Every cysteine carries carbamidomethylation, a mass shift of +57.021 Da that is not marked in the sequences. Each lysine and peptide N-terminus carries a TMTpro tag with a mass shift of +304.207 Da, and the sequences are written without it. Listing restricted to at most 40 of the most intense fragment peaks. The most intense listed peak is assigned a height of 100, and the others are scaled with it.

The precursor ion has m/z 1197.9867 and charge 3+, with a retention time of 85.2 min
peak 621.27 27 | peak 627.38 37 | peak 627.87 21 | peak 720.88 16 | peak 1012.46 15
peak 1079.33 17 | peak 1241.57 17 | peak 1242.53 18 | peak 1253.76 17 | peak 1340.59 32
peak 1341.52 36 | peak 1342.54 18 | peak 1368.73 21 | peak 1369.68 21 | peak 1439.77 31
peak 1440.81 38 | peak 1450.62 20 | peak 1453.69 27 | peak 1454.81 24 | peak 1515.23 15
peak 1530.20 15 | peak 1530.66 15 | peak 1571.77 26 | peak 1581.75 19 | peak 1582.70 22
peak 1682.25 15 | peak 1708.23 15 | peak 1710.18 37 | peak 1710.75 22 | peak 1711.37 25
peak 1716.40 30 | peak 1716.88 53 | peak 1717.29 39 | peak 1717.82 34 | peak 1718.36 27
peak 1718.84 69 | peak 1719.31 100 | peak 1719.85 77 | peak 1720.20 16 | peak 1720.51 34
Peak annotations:
621.27	b9²⁺
627.38	y5²⁺
1241.57	b9
1253.76	y5
1340.59	b10
1368.73	y6
1369.68	y6 M+1
1439.77	y7
1450.62	b21²⁺
1453.69	b11
1454.81	b11 M+1
1530.20	y22²⁺
1571.77	b23²⁺
1581.75	b12
1582.70	b12 M+1
Match: TQGGSQTNYVLQTEELVAN(deam)KQQNK 0.80
Observed mass: 3590.938 Da

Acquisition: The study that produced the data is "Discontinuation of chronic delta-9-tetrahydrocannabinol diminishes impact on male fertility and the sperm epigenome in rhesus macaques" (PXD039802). The material is from Macaca mulatta. Recorded for this sample: run type: fraction series; material: seminal fluid; mixed conditions: pre-THC, moderate THC, heavy THC and post-discontinuation samples plus pooled reference. Peptides were generated by digestion with trypsin. Instrument for these spectra: Orbitrap Fusion. MS2 resolution: low (0.5 m/z tolerance).